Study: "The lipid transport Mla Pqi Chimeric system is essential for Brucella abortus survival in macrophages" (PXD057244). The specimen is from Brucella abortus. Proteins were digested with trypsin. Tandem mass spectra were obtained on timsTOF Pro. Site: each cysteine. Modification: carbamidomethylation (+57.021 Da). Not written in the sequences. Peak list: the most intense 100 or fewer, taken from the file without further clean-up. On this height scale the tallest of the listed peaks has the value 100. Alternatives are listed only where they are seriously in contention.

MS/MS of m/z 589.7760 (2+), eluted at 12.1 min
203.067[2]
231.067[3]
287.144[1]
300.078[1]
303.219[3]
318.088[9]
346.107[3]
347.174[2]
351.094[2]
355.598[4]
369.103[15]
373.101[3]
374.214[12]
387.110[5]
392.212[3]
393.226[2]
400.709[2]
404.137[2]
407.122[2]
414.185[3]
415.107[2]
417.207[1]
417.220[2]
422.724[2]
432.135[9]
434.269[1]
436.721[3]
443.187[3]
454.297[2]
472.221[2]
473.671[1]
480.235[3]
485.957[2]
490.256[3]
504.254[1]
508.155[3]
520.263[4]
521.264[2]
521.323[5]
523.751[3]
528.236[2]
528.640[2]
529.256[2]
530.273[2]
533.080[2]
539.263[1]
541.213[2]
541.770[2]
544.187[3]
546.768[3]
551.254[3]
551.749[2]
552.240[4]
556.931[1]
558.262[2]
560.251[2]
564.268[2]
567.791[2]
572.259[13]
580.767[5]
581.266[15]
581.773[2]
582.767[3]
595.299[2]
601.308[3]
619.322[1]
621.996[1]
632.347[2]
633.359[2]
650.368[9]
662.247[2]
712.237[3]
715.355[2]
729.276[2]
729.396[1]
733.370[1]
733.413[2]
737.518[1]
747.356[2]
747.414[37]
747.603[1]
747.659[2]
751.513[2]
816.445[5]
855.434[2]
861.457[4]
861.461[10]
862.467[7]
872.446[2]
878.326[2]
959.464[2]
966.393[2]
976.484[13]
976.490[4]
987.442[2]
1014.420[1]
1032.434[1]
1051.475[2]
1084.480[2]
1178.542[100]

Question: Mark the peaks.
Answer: 303.219: y2 +RK | 521.323: y4 +AF | 650.368: y5 +E | 747.414: y6 +P | 374.214: y6^2 | 861.457: y7 +N | 976.484: y8 +D | 203.067: b2 +SD | 318.088: b3 +D | 432.135: b4 +N | 729.276: b7 +PEA | 1032.434: b9 +FR | 632.347: y5-18 | 729.396: y6-18 | 422.724: y7-17^2 | 959.464: y8-17 | 480.235: y8-17^2 | 300.078: b3-18 | 415.107: b4-17 | 712.237: b7-17 | 1014.420: b9-18 | 580.767: precursor-18^2 | 581.266: precursor-17^2 | 1178.542: precursor | 504.254: EAFR internal | 601.308: PEAFR internal | 581.773: precursor-17^2 M+1

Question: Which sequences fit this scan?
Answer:
- SDDNPEAFRK	firm

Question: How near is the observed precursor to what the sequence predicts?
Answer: Against the calculated m/z of 589.7755, the error is +0.9 ppm.

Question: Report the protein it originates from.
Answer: Adenylate kinase (adk, Q57CS9), residues 140 to 149.